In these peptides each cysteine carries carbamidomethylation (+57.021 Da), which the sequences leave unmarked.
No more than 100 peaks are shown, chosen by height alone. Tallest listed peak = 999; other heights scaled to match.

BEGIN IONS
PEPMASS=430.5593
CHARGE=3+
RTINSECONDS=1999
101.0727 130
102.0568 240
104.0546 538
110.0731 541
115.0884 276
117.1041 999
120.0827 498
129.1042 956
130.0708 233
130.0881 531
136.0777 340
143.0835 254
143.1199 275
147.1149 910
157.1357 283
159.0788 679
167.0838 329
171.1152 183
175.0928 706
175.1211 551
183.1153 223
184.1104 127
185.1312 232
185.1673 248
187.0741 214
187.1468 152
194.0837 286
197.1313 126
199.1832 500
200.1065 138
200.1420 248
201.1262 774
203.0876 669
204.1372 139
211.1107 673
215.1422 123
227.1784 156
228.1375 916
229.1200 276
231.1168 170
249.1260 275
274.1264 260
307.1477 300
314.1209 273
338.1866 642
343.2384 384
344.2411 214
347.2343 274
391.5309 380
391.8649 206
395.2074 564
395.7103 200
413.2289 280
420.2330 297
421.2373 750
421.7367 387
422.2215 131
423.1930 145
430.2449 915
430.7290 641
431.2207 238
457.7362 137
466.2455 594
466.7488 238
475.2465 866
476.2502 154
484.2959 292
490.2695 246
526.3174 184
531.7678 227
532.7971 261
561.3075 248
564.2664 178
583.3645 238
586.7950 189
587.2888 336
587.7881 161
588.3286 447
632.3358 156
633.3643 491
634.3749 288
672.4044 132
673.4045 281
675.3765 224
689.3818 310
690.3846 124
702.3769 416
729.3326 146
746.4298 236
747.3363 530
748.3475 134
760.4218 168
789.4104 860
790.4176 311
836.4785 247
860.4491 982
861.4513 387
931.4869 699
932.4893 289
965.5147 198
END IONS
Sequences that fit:
1. VQMAASNLHYR (99%)
Monoisotopic mass: 1288.6346 Da
Matched intensity: 36%
Backbone bonds with an ion: 9 of 10
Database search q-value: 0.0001
From protein: Cysteine--tRNA ligase (cysS, A0AAW9JV84)
Residues: 322-332
Order not shown by the fragments: V1-Q2
Assigned peaks: 101.0727 immonium Q, 104.0546 immonium M, 110.0731 immonium H, 136.0777 immonium Y, 175.1211 y1, 200.1420 a2, 211.1107 b2-NH3, 228.1375 b2, 274.1264 internal MAA, 338.1866 y2, 395.2074 y6^2, 395.7103 y6^2 isotope, 457.7362 y8-NH3^2, 466.2455 y8^2, 466.7488 y8^2 isotope, 475.2465 y3, 476.2502 y3 isotope, 531.7678 y9^2, 586.7950 y10-H2O^2, 587.2888 y10-NH3^2, 587.7881 y10-NH3^2 isotope, 588.3286 y4, 702.3769 y5, 789.4104 y6, 790.4176 y6 isotope, 860.4491 y7, 861.4513 y7 isotope, 931.4869 y8, 932.4893 y8 isotope

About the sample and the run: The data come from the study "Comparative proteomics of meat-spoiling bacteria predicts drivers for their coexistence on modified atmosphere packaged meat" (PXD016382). Recorded for this sample: material: bacterial cells; medium: meat simulation medium; time: exponential growth phase. Digestion: trypsin. Instrument = Q Exactive HF-X; fragmentation = HCD.